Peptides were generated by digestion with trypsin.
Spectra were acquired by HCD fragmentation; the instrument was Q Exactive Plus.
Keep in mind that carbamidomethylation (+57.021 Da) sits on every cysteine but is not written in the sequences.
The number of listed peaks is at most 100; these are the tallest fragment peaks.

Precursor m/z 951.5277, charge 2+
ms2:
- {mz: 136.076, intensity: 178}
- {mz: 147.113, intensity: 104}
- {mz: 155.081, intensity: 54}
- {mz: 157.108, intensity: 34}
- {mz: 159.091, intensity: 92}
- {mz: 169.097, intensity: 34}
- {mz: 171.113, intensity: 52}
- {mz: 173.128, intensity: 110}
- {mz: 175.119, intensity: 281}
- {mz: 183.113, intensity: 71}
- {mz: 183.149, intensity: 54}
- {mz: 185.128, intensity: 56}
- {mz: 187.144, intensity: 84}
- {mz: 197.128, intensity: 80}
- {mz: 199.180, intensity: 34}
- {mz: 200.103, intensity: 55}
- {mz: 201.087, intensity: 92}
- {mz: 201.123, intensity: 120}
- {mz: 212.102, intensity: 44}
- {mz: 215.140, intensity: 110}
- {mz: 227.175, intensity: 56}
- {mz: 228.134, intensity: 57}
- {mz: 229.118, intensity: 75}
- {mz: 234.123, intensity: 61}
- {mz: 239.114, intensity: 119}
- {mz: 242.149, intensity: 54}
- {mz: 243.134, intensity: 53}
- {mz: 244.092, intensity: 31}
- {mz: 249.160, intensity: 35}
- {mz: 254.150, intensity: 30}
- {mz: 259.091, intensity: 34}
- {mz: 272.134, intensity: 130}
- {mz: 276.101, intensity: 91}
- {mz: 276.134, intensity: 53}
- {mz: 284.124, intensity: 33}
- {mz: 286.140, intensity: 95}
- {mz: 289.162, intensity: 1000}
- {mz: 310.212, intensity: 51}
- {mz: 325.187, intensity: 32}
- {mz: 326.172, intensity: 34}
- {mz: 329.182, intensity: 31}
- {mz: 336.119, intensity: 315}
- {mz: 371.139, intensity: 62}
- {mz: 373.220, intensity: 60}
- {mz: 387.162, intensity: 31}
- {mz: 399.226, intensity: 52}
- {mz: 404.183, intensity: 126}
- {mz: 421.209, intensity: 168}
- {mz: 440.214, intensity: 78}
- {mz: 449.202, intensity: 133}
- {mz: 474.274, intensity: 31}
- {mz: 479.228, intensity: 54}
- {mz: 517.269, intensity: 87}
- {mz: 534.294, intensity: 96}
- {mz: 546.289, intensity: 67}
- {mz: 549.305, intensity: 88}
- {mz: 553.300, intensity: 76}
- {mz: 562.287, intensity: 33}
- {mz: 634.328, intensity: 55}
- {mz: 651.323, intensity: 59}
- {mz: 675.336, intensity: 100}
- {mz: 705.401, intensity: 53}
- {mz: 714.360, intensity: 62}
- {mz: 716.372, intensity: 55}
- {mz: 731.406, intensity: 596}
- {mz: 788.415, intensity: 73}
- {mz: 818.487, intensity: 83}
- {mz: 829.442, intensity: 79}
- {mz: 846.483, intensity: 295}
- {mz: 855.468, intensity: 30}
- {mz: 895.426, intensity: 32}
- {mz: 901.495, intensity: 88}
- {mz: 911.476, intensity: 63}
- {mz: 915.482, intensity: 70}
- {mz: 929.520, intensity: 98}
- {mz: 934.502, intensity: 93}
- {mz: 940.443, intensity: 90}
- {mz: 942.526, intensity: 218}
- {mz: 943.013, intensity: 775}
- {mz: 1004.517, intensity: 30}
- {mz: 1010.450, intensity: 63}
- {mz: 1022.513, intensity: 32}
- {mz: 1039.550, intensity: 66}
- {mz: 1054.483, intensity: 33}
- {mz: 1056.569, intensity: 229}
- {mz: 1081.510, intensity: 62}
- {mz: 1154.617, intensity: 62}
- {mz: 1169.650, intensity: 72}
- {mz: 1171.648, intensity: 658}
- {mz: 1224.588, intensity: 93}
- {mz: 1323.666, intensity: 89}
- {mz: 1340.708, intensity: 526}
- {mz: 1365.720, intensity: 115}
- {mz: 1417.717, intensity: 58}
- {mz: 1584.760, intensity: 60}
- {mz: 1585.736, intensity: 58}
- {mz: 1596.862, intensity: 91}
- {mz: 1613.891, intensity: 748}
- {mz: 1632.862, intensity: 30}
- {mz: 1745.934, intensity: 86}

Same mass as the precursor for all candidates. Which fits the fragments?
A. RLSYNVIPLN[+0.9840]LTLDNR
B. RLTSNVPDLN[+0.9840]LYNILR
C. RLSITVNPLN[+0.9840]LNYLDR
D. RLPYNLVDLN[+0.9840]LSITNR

A.

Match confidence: secure
What each peak is:
* 136.076 = imm. Y
* 157.108 = y1-H2O
* 173.128 = LS-CO internal
* 175.119 = y1
* 183.113 = LS-H2O internal
* 187.144 = LT-CO internal
* 197.128 = LT-H2O internal
* 201.123 = LS internal
* 215.140 = LT internal
* 229.118 = LN[+0.9840] internal
* 272.134 = y2-NH3
* 289.162 = y2
* 310.212 = VIP internal
* 326.172 = PLN[+0.9840] internal
* 387.162 = y3-NH3
* 517.269 = y4
* 634.328 = b5
* 716.372 = b6-NH3
* 731.406 = y6
* 818.487 = a7
* 846.483 = b7
* 855.468 = b15-H2O^2
* 942.526 = parent-H2O^2
* 943.013 = parent-NH3^2
* 1039.550 = y9-NH3
* 1056.569 = y9
* 1154.617 = b10-NH3
* 1169.650 = y10
* 1171.648 = b10
* 1596.862 = b14-NH3
* 1613.891 = b14
* 1632.862 = y14
* 1745.934 = y15